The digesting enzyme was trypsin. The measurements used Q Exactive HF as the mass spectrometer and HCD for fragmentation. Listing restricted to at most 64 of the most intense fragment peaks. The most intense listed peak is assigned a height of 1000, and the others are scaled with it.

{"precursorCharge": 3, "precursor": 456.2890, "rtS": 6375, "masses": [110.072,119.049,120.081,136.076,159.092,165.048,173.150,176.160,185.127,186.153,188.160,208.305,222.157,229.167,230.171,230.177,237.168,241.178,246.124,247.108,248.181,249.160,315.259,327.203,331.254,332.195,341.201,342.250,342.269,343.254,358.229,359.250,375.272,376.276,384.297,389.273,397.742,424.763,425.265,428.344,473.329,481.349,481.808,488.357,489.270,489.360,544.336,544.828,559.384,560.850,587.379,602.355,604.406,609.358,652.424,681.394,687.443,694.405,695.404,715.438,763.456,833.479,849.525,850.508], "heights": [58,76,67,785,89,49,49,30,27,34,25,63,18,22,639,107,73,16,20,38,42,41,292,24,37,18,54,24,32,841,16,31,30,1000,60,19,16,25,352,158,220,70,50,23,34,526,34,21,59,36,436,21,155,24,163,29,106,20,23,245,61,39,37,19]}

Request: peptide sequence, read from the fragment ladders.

Precursor: m/z 456.2890; charge: 3+; neutral mass: 1365.845 Da.

y series, read from the C-terminus, starting from water plus a proton (19.018):
y1 376.276: +357.258 = K(+229.16)
y2 489.360: +113.084 = L/I
y3 652.424: +163.064 = Y
Difference between MH+ and the last y ion: 714.43 = residues not identified by this step

b series read N-terminus first; origin at a proton (1.007):
b1 343.254: +342.247 = L/I with the terminal +229.16
b3 587.379: +244.125 = tentatively F + P, or L/I + M, order unknown
b4 715.438: +128.059 = Q
Last b -> MH+ - H2O (whole peptide): 633.40 = residues not identified by this step

That gives (+229.16)-L<244.125>QYLK(+229.16); these steps do not settle the rest. Read L as L or I.

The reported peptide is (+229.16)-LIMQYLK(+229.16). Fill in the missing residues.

244.125 = IM (calculated 244.125)
The whole peptide comes to 1365.846 Da, against 1365.845 measured.

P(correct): 0.95
Labelled peaks: 376.276 (y1), 489.360 (y2), 652.424 (y3), 343.254 (b1), 587.379 (b3), 715.438 (b4), 359.250 (y1-NH3), 763.456 (y4-NH3), 315.259 (a1), 428.344 (a2), 559.384 (a3), 687.443 (a4), 136.076 (imm. Y), 230.171 (intact tag)